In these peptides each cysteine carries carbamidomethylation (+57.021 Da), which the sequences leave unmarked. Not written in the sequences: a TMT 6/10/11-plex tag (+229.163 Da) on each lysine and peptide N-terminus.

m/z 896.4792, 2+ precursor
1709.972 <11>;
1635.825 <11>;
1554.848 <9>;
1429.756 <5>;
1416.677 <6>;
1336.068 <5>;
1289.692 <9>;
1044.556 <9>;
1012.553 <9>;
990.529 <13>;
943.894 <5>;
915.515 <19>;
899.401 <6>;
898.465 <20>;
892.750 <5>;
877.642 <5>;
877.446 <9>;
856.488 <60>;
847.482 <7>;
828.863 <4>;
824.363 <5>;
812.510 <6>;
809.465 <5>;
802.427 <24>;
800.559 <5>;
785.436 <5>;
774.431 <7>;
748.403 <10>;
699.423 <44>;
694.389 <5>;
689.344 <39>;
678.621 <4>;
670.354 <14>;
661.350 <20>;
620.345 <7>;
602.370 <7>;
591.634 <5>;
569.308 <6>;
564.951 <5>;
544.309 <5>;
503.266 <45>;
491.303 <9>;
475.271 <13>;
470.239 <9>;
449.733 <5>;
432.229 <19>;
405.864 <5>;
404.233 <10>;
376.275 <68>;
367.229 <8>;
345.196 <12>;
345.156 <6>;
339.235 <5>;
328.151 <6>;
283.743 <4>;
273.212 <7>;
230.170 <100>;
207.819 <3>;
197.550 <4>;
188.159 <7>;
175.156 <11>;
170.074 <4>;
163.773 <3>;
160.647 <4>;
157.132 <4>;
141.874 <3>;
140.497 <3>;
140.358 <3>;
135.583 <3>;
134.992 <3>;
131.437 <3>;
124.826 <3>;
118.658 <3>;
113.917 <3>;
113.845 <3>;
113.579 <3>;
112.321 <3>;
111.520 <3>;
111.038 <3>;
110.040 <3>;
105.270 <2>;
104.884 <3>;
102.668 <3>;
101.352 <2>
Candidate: DSAWILEQEDK
Certainty: 0.99
Mods: only the fixed ones | Molecular formula: C74[13C]8H128N16[15N]2O26 | Calculated mass: 1790.9456 Da | Precursor mass error: -1.0 ppm | Cleavages seen: 10 of 10 | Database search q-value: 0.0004 | From protein: Poly(A) RNA polymerase, mitochondrial (Mtpap, Q9D0D3) | Location: 507-517 | Protein's organism: Mus musculus | Observed mass: 1790.944 Da | Residues whose order the peaks leave open: none
What each peak is: cleaved tag 230.170; y1+ 376.275; b3+ 503.266; b4+ 689.344; b5+ 802.427; a4+ 661.350; b6+ 915.515; b2+ 432.229; a3+ 475.271; y6+ 990.529; b1+ 345.196; a2+ 404.233; y4+ 748.403; b7+ 1044.556; y2+ 491.303; y5+ 877.446; y8+ 1289.692; y3+ 620.345; a5+ 774.431; b10+ 1416.677; internal SAW 345.156; y10-H2O+ 1429.756

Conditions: Material from Mus musculus was analysed. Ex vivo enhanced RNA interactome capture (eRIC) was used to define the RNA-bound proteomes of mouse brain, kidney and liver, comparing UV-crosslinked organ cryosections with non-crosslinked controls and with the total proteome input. Sample details: strain: C57BL/6J; genotype: wild type. Cleaved with trypsin. Instrument used: Orbitrap Fusion Lumos.